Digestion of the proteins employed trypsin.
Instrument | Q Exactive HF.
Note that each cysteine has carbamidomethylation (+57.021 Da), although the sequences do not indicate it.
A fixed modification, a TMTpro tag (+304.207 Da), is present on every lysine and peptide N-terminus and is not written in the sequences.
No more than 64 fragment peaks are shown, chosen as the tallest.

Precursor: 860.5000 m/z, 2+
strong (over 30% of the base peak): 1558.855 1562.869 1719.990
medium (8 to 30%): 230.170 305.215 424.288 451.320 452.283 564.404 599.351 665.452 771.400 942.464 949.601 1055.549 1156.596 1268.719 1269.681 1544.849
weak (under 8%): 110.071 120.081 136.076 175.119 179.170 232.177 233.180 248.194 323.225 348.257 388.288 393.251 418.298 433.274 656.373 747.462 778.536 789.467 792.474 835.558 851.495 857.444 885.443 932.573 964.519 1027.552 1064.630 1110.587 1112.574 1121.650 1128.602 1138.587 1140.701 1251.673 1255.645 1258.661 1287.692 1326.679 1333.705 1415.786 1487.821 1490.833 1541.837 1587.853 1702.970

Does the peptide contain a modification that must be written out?
The answer is no.

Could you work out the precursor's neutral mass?
It is 1718.985 Da, since (m/z − 1.00728) × 2 gives that value.

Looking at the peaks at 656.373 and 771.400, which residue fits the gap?
The observed gap, 115.027, agrees with the residue mass of aspartate (D), 115.027.

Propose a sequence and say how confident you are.
FFGDNGLTLK - 0.99

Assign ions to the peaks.
| m/z | ion |
|---|---|
| 120.081 | F immonium |
| 305.215 | cleaved tag |
| 424.288 | a1 |
| 451.320 | y1 |
| 452.283 | b1 |
| 564.404 | y2 |
| 599.351 | b2 |
| 656.373 | b3 |
| 665.452 | y3 |
| 771.400 | b4 |
| 778.536 | y4 |
| 835.558 | y5 |
| 851.495 | prec-H2O++ |
| 857.444 | a5 |
| 885.443 | b5 |
| 932.573 | y6-NH3 |
| 942.464 | b6 |
| 949.601 | y6 |
| 1027.552 | a7 |
| 1055.549 | b7 |
| 1064.630 | y7 |
| 1121.650 | y8 |
| 1128.602 | a8 |
| 1138.587 | b8-H2O |
| 1156.596 | b8 |
| 1251.673 | b9-H2O |
| 1268.719 | y9 |
| 1269.681 | b9 |
| 1719.990 | prec |

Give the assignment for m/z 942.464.
Ion b6 is the peak at m/z 942.464: the first 6 residues (FFGDNG), charge 1+.

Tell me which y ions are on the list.
y1, y2, y3, y4, y5, y6, y7, y8 and y9.

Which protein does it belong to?
Solute carrier family 35, member F3 (Slc35f3, M0RA35), residues 208 to 217.